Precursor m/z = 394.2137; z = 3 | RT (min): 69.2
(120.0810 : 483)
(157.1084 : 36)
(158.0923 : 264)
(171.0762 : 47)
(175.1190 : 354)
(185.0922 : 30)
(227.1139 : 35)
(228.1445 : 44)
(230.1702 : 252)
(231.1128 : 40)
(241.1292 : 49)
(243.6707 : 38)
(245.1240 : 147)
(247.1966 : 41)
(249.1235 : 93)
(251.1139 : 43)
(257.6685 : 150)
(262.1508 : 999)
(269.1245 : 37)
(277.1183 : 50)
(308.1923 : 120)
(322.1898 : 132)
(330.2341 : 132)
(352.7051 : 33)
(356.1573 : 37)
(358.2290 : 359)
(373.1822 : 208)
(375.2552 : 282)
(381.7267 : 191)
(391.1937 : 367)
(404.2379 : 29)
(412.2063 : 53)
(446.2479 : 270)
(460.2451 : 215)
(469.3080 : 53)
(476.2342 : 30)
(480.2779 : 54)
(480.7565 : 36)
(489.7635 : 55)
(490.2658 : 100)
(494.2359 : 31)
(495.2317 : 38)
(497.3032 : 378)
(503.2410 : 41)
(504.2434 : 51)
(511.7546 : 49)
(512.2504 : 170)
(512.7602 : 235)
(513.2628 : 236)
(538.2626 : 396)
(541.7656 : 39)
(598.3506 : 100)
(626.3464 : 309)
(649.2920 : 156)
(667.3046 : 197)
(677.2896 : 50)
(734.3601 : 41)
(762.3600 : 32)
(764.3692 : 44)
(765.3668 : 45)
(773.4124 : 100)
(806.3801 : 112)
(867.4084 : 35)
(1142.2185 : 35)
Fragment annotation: 175.1190 (y1+ +R), 262.1508 (y2+ +S), 391.1937 (y3+ +E), 538.2626 (y4+ +F), 667.3046 (y5+ +E), 412.2063 (y6++ +R), 358.2290 (b1+ +[TMT6plex]-Q), 257.6685 (b2++ +R), 322.1898 (b3++ +E), 460.2451 (b5++ +FE), 157.1084 (y1-H2O+), 158.0923 (y1-NH3+), 245.1240 (y2-NH3+), 373.1822 (y3-H2O+), 649.2920 (y5-H2O+), 806.3801 (y6-NH3+), 497.3032 (b2-NH3+), 626.3464 (b3-NH3+), 773.4124 (b4-NH3+), 330.2341 (a1+), 249.1235 (int(EF-CO)), 277.1183 (int(EF)), 120.0810 (imm F), 230.1702 (intact tag)
Proposed peptide: [TMT6plex]-QREFESR - 0.99
Modifications: a TMT 6/10/11-plex tag on the N-terminus; Precursor mass error: -0.6 ppm; Explained intensity: 67%; Backbone bonds with an ion: 6 of 6; Species: Homo sapiens

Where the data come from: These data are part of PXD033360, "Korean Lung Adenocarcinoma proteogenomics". Sample from Homo sapiens. Experimental condition: material: lung tissue; clinical group: never-smoker lung adenocarcinoma without EGFR or ALK alteration; extract: tryptic peptides, high-pH reversed-phase fraction, global proteome; fraction: 14. Proteolysis was carried out with trypsin. For these measurements the instrument was Q Exactive and fragmentation was done by HCD.